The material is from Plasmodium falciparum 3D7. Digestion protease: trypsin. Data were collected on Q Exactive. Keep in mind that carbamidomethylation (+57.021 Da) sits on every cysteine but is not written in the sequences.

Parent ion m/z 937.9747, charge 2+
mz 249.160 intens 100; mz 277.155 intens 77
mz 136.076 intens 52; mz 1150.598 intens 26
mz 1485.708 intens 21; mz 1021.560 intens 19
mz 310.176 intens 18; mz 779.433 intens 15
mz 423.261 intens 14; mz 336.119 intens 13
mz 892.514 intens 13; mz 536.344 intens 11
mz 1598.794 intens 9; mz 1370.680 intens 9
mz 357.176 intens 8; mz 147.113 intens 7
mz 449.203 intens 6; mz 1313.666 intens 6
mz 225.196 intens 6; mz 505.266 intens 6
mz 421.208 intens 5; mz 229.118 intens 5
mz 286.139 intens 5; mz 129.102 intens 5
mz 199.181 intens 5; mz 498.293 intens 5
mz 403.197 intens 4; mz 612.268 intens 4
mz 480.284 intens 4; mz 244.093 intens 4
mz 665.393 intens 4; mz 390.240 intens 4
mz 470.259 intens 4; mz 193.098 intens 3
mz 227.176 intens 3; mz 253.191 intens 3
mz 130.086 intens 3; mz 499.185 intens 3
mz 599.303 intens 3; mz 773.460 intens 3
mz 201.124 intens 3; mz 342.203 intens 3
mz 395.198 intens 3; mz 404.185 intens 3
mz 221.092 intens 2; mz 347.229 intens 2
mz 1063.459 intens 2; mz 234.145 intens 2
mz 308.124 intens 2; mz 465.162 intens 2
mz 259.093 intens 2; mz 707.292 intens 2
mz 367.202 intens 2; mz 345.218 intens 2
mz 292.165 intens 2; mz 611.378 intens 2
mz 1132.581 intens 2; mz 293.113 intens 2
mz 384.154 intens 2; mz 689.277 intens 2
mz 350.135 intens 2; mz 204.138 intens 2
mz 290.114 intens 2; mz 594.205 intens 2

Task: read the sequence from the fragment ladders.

The precursor ion (m/z 937.9747, charge 2+) has a neutral mass of 1873.935 Da.

y ladder (C-terminus first), start = water + proton (19.018):
y1 147.113: +128.095 = K
y2 310.176: +163.063 = Y
y3 423.261: +113.085 = L/I
y4 536.344: +113.083 = L/I
y5 665.393: +129.049 = E
y6 779.433: +114.040 = N
y7 892.514: +113.081 = L/I
y8 1021.560: +129.046 = E
y9 1150.598: +129.038 = E
y10 1313.666: +163.068 = Y
y11 1370.680: +57.014 = G
y12 1485.708: +115.028 = D
y13 1598.794: +113.086 = L/I
MH+ exceeds the last y ion by 276.15, corresponding to tentatively L/I + Y, order unknown

b series, N-terminal end first, starting from the mass of a proton (1.007):
b2 277.155: +276.148 = tentatively L/I + Y, order unknown
b3 390.240: +113.085 = L/I
b4 505.266: +115.026 = D

Combined: <276.148>LDGYEELNELLYK. These steps give only the mass of each gap. I and L are not distinguished.

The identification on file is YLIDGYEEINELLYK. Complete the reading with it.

276.148 = YL (calculated 276.147)
Its calculated mass is 1873.935 Da, and the precursor gives 1873.935.

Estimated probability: 99%
Annotation: 147.113 y(1); 310.176 y(2); 423.261 y(3); 536.344 y(4); 665.393 y(5); 779.433 y(6); 892.514 y(7); 1021.560 y(8); 1150.598 y(9); 1313.666 y(10); 1370.680 y(11); 1485.708 y(12); 1598.794 y(13); 277.155 b(2); 390.240 b(3); 505.266 b(4); 129.102 y(1)-H2O; 130.086 y(1)-NH3; 292.165 y(2)-H2O; 1132.581 y(9)-H2O; 249.160 a(2); 193.098 internal GY-CO; 199.181 internal LI-CO; 201.124 internal ID-CO; 221.092 internal GY; 227.176 internal LI; 229.118 internal ID; 244.093 internal NE; 259.093 internal EE; 286.139 internal IDG; 293.113 internal YE; 336.119 internal DGY; 342.203 internal LID; 350.135 internal GYE; 357.176 internal EIN; 449.203 internal IDGY; 465.162 internal DGYE; 470.259 internal INEL; 136.076 Y immonium